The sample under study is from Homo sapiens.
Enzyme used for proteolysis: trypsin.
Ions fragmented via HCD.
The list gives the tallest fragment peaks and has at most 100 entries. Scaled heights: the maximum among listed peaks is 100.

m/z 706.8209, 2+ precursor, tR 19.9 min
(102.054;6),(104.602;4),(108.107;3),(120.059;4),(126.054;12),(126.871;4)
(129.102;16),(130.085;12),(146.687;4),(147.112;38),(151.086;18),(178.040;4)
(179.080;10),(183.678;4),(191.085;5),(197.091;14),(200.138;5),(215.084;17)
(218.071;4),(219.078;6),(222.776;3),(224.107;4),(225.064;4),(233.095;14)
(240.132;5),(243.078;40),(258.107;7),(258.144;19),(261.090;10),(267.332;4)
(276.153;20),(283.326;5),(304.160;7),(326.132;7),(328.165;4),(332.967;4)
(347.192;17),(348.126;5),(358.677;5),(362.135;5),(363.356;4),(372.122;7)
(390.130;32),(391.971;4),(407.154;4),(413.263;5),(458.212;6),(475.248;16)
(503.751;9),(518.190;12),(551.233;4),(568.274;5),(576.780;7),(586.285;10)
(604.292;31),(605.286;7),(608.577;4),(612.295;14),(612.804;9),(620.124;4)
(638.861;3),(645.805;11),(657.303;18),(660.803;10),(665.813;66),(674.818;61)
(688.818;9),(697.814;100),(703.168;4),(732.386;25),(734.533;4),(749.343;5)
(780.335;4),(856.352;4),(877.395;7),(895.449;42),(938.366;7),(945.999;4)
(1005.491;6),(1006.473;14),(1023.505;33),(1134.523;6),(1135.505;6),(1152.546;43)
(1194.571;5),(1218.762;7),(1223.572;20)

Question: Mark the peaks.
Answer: 147.11 y_1; 276.15 y_2; 347.19 y_3; 475.25 y_4; 604.29 y_5; 732.39 y_6; 895.45 y_7; 1023.51 y_8; 1152.55 y_9; 576.78 y_9²⁺; 1223.57 y_10; 612.30 y_10²⁺; 261.09 b_2; 390.13 b_3; 518.19 b_4; 129.10 y_1-H2O; 130.09 y_1-NH3; 258.14 y_2-H2O; 586.29 y_5-H2O; 1005.49 y_8-H2O; 1006.47 y_8-NH3; 503.75 y_8-NH3²⁺; 1134.52 y_9-H2O; 1135.51 y_9-NH3; 197.09 b_2-CH4SO; 243.08 b_2-H2O; 326.13 b_3-CH4SO; 372.12 b_3-H2O; 233.10 a_2; 362.14 a_3; 674.82 p-CH4SO²⁺; 697.81 p-H2O²⁺; 258.11 int(EQ); 102.05 imm E

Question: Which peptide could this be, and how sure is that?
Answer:
  [Acetyl]-M[Oxidation]AEQYKEQAEK, 99%